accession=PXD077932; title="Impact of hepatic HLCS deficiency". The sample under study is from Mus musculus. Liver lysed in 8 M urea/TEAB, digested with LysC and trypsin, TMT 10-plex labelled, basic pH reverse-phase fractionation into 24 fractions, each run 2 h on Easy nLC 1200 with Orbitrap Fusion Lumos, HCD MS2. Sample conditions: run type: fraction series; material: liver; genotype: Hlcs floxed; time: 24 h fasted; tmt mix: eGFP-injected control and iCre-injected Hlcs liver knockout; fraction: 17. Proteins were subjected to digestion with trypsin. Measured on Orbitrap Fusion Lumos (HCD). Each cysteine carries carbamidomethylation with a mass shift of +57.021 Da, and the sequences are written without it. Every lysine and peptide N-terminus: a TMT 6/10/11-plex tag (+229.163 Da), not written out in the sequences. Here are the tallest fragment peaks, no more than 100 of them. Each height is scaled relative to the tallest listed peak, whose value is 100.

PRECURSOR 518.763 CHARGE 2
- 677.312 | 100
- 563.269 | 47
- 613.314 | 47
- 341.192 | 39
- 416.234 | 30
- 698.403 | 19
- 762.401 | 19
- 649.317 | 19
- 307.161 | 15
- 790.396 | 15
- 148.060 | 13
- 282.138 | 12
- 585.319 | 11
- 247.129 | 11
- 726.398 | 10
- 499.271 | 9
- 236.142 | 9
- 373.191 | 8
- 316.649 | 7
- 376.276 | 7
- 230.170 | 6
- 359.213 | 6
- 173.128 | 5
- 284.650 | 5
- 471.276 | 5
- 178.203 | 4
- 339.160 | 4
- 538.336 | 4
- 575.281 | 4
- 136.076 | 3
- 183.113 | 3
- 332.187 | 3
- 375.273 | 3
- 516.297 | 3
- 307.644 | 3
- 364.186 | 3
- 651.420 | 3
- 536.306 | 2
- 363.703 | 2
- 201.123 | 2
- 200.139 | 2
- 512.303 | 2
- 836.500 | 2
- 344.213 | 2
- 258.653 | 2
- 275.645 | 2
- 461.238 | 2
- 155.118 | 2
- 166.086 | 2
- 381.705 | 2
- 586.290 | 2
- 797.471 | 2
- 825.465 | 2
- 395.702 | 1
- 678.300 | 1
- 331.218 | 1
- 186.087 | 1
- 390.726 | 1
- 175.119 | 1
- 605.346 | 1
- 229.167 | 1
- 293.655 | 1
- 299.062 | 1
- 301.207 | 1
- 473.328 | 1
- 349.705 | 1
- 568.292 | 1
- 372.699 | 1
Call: EGM(+15.99)NIVE [0.99]
Formula: C40[13C]4H74N9[15N]O16S; Calculated mass: 1035.5110 Da; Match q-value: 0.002; Neutral mass: 1035.511 Da; Peptide ends: one end was not made by the enzyme; Residues the ladder does not order: none
Annotated peaks: b4 677.312, b3 563.269, b4-CH4SO 613.314, b2 416.234, a5 762.401, a4 649.317, b5 790.396, y1 148.060, y2 247.129, b5-CH4SO 726.398, b3-CH4SO 499.271, tag ion 230.170, b1 359.213, b6-CH4SO 825.465, a1 331.218